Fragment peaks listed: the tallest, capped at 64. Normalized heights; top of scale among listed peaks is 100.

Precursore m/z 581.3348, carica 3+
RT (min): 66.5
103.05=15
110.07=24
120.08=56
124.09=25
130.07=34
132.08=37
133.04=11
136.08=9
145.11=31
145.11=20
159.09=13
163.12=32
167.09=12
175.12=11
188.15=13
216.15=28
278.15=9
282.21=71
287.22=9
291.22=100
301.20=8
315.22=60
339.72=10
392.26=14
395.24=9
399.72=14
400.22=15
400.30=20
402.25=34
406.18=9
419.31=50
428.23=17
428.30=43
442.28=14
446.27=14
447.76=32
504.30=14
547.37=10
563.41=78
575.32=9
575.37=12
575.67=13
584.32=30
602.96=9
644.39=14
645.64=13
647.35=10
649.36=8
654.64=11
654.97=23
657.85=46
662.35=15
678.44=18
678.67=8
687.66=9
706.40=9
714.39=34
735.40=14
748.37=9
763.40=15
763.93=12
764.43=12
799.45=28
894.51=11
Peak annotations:
291.22 → y1 +K[iTRAQ4plex]
563.41 → y2 +K[iTRAQ4plex]
282.21 → y2++
678.44 → y3 +D
339.72 → y3++
894.51 → y5 +SE
447.76 → y5++
504.30 → y6++ +L
584.32 → y7++ +C[Carbamidomethyl]
657.85 → y8++ +F
714.39 → y9++ +L
763.93 → y10++ +V
216.15 → b1 +[iTRAQ4plex]-A
315.22 → b2 +V
428.30 → b3 +L
575.37 → b4 +F
735.40 → b5 +C[Carbamidomethyl]
395.24 → y4-H2O++
188.15 → a1
287.22 → a2
400.30 → a3
547.37 → a4
575.67 → precursor-NH3+++
120.08 → F immonium
133.04 → C(cam) immonium
764.43 → y10++ 13C
Interpretation: [iTRAQ4plex]-AVLFC[Carbamidomethyl]LSEDK[iTRAQ4plex]K[iTRAQ4plex] - 99%
Monoisotopic mass: 1740.9810 Da
Bond coverage: 9 of 10
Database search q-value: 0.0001
Source protein: Cofilin-1 (CFL1, P23528)
Protein positions: 35-45
Taxon: Homo sapiens
Precursor neutral mass: 1740.983 Da

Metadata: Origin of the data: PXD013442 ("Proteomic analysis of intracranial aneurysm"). The sample was sourced from Homo sapiens. Experimental condition: material: brain vessel tissue; groups in itraq mix: control and three intracranial aneurysm subgroups (pooled). The proteins underwent trypsin digestion. Instrument: LTQ Orbitrap, HCD.